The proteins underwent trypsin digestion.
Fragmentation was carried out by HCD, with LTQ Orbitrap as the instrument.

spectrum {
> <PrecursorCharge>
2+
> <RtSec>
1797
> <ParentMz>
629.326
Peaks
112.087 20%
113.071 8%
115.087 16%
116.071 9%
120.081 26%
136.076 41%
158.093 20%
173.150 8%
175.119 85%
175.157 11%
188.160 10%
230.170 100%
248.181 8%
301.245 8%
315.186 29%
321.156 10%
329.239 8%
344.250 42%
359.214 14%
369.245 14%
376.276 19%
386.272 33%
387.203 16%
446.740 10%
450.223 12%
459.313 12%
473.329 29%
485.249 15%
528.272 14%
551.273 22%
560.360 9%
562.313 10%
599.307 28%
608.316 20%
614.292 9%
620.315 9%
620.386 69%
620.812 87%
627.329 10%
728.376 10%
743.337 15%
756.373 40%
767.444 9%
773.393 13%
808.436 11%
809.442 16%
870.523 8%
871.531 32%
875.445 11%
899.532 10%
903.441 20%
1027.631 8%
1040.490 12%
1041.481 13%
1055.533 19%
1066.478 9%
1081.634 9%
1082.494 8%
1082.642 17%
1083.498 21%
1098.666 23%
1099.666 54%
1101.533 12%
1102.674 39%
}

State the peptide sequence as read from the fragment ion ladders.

Neutral precursor mass: 1256.637 Da, from m/z 629.326 at charge 2+.

We read the y series from the C-terminus, starting from water plus a proton (19.018):
y1 175.119: +156.101 = R
y3 485.249: +310.130 = maybe F + Y; order not shown
y4 614.292: +129.043 = E
y5 743.337: +129.045 = E
From the end of the y ladder to the whole peptide (MH+): 514.31 = maybe E + R, or V + W, after taking off the terminal +229.16; order not shown

Stepping through the b ions from the N-terminus, beginning from a proton (1.007):
b1 359.214: +358.207 = E with the terminal +229.16
b ion 773.393: +414.179 = an unread stretch
Taking water and the last b ion from MH+ leaves 466.24 = an unread stretch

The complement of y 743.337 lies 156.10 from b 359.214: R

That gives [TMT6plex]-EREE[gap 310.130]R; these steps do not settle the rest.

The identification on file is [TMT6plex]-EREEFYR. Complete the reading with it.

FY weighs 310.132, for the gap of 310.130.
The peptide's calculated mass is 1256.635 Da.

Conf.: 99%
Ion assignments: 175.119: y(1) | 485.249: y(3) | 614.292: y(4) | 743.337: y(5) | 450.223: y(6)^2 | 359.214: b(1) | 773.393: b(4) | 387.203: b(4)^2 | 158.093: y(1)-NH3 | 321.156: y(2)-NH3 | 627.329: b(3)-NH3 | 756.373: b(4)-NH3 | 903.441: b(5)-NH3 | 620.315: precursor-H2O^2 | 620.812: precursor-NH3^2 | 112.087: Imm-R-NH3 | 120.081: Imm-F | 136.076: Imm-Y | 230.170: intact tag